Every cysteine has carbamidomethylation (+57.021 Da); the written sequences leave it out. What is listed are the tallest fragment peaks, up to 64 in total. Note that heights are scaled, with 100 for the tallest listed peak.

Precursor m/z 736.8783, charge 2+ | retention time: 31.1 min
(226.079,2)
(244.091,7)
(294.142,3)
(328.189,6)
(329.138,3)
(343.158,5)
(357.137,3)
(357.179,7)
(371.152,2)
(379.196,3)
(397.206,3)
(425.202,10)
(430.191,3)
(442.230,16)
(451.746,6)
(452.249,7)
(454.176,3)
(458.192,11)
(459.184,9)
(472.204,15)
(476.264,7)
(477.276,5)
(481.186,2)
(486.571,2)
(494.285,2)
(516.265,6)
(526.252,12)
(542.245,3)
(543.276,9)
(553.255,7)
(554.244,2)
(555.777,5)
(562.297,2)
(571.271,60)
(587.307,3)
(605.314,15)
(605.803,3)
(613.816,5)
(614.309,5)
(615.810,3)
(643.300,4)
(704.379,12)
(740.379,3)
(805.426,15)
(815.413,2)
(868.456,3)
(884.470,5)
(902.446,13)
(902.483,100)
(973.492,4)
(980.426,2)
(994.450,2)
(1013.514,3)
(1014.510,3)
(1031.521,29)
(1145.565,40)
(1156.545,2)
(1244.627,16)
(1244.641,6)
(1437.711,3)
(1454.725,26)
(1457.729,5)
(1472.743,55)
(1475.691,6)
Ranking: {"IDVNEPTVEDTIK": "confident"}
Molecular formula: C63H105N15O25; Intensity explained: 70%; Cleavages seen: 8 of 12; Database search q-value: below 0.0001; Taxon: Caulobacter vibrioides; Measured neutral mass: 1471.742 Da
Fragment matches:
(226.079,2) (unassigned)
(244.091,7) (internal NE)
(294.142,3) (unassigned)
(328.189,6) (b3)
(329.138,3) (unassigned)
(343.158,5) (internal VNE)
(357.137,3) (unassigned)
(357.179,7) (unassigned)
(371.152,2) (unassigned)
(379.196,3) (unassigned)
(397.206,3) (unassigned)
(425.202,10) (b4-NH3)
(430.191,3) (unassigned)
(442.230,16) (b4)
(451.746,6) (y8++)
(452.249,7) (y8++ isotope)
(454.176,3) (unassigned)
(458.192,11) (unassigned)
(459.184,9) (unassigned)
(472.204,15) (unassigned)
(476.264,7) (y4)
(477.276,5) (unassigned)
(481.186,2) (unassigned)
(486.571,2) (unassigned)
(494.285,2) (unassigned)
(516.265,6) (y9++)
(526.252,12) (unassigned)
(542.245,3) (internal PTVED)
(543.276,9) (a5)
(553.255,7) (b5-H2O)
(554.244,2) (b5-NH3)
(555.777,5) (unassigned)
(562.297,2) (unassigned)
(571.271,60) (b5)
(587.307,3) (y5-H2O)
(605.314,15) (y5)
(605.803,3) (unassigned)
(613.816,5) (y11-H2O++)
(614.309,5) (y11-NH3++)
(615.810,3) (unassigned)
(643.300,4) (unassigned)
(704.379,12) (y6)
(740.379,3) (unassigned)
(805.426,15) (y7)
(815.413,2) (unassigned)
(868.456,3) (b8)
(884.470,5) (y8-H2O)
(902.446,13) (unassigned)
(902.483,100) (y8)
(973.492,4) (unassigned)
(980.426,2) (unassigned)
(994.450,2) (unassigned)
(1013.514,3) (y9-H2O)
(1014.510,3) (y9-NH3)
(1031.521,29) (y9)
(1145.565,40) (y10)
(1156.545,2) (unassigned)
(1244.627,16) (unassigned)
(1244.641,6) (y11)
(1437.711,3) (unassigned)
(1454.725,26) (unassigned)
(1457.729,5) (unassigned)
(1472.743,55) (prec)
(1475.691,6) (unassigned)

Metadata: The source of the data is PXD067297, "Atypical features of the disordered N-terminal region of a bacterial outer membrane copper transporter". The biological source of the sample is Caulobacter vibrioides NA1000. Sample conditions: strain: NA1000; medium: PYE. Enzyme used for proteolysis: trypsin. Measurements were performed with timsTOF Pro as the instrument.